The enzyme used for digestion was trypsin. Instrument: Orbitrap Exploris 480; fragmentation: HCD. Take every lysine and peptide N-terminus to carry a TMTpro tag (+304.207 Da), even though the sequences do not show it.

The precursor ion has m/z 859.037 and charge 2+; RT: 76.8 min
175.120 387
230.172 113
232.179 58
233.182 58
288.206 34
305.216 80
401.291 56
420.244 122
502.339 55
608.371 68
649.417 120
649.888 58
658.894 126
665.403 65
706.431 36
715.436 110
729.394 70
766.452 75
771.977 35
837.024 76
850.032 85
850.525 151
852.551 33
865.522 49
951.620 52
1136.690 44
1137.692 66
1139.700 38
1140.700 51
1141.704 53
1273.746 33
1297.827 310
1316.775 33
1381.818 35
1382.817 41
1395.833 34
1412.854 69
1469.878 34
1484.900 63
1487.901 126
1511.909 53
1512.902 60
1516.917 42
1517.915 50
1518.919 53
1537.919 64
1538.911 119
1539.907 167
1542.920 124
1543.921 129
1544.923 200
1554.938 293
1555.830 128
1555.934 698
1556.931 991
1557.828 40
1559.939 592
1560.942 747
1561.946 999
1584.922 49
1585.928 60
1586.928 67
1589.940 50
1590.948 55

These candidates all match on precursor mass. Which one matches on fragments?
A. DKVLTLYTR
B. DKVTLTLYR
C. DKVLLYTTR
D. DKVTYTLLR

The answer is D. How many b and y ions does each candidate match? 10 for A, 11 for B, 10 for C and 17 for D.

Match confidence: confident, 99%
Annotation: 175.120 [y1] | 1297.827 [y8] | 850.525 [precursor-17(2+)] | 658.894 [b6(2+)] | 420.244 [b1] | 649.417 [y8(2+)] | 715.436 [b7(2+)] | 850.032 [precursor-18(2+)] | 305.216 [cleaved tag] | 766.452 [y6] | 608.371 [b5(2+)] | 665.403 [y5] | 649.888 [b6-18(2+)] | 401.291 [y3] | 502.339 [y4] | 951.620 [b3] | 865.522 [y7] | 706.431 [b7-18(2+)] | 771.977 [b8(2+)] | 288.206 [y2] | 852.551 [b2] | 1316.775 [b6]